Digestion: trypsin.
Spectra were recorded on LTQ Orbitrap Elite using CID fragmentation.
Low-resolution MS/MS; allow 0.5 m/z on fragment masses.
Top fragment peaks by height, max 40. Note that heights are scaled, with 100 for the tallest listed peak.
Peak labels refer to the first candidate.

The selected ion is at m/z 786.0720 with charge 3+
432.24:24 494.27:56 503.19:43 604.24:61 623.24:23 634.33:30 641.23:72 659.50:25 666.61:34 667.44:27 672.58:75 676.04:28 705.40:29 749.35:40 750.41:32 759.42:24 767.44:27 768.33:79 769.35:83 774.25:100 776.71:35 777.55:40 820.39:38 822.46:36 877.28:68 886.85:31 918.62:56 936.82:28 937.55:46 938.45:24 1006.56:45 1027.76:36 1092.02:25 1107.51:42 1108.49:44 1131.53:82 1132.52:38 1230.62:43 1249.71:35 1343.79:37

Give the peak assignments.
432.24 (y3+); 503.19 (y4+); 604.24 (y5+); 676.04 (b13++); 705.40 (y6+); 769.35 (b15++); 820.39 (y7+); 877.28 (b17++); 886.85 (y16++); 936.82 (y17++); 1006.56 (y9+); 1092.02 (b21++); 1107.51 (y10+); 1249.71 (b12+)

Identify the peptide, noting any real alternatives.
ALSVLTVSDHILTGEDTTAQER, 0.99

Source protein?
Purine nucleoside phosphorylase DeoD-type (deoD, A0A7V9Z7B6), residues 195 to 216.